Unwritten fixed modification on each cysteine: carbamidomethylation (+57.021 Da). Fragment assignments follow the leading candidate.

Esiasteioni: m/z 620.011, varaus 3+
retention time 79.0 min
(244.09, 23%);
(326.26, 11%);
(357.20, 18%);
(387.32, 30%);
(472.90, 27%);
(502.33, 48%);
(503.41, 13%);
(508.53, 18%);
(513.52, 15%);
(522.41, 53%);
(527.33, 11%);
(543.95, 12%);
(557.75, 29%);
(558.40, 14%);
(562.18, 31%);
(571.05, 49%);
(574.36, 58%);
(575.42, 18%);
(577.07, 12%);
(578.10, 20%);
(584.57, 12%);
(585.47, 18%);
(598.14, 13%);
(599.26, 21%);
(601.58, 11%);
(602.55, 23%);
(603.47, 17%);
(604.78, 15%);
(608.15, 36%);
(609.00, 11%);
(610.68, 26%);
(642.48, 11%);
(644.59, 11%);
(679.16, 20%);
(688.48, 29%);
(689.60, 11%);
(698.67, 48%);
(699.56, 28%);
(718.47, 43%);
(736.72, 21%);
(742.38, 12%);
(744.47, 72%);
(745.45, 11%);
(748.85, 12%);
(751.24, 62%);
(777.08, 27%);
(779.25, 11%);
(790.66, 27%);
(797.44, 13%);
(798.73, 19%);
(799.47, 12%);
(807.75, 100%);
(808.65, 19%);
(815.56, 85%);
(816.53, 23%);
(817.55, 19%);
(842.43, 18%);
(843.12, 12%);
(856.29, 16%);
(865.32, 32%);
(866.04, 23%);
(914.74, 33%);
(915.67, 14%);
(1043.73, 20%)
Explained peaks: 387.32 y3 | 472.90 b8++ | 502.33 y4 | 503.41 y4 isotope | 513.52 b9-H2O++ or y9-H2O++ | 522.41 y9++ or b9++ | 571.05 y10++ | 644.59 y11++ | 679.16 b12++ | 718.47 b6 | 736.72 b13++ | 744.47 y6 | 745.45 y6 isotope | 797.44 b7-H2O or y7-H2O | 815.56 y7 | 816.53 y7 isotope | 842.43 b15++ | 865.32 y15++ | 914.74 y8 | 915.67 y8 isotope | 1043.73 y9 or b9
Peptide matches:
#1 KNKAEFPEVAELDLVR (0.90)
Modifications: none | Calculated monoisotopic mass: 1856.9996 Da | Explained intensity: 40% | Backbone bonds with an ion: 9 of 15 | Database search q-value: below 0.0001 | Measured neutral mass: 1857.011 Da | Residues the ladder does not order: N2-E5, P7-E8, E11-L12, L14-V15

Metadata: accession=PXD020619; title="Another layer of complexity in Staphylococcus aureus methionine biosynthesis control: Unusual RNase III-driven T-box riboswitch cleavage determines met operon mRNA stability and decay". Sample species: Staphylococcus aureus subsp. aureus str. Newman. Sample details: strain: Newman; material: cells; medium: chemically defined medium without methionine; treatment: methionine addition after methionine deprivation; dose: 10 mM methionine; time: 240 min after methionine addition; method: Orbitrap Elite, label-free. Cleaved with trypsin. Tandem mass spectra were obtained by CID. MS2 resolution: low (0.5 m/z tolerance).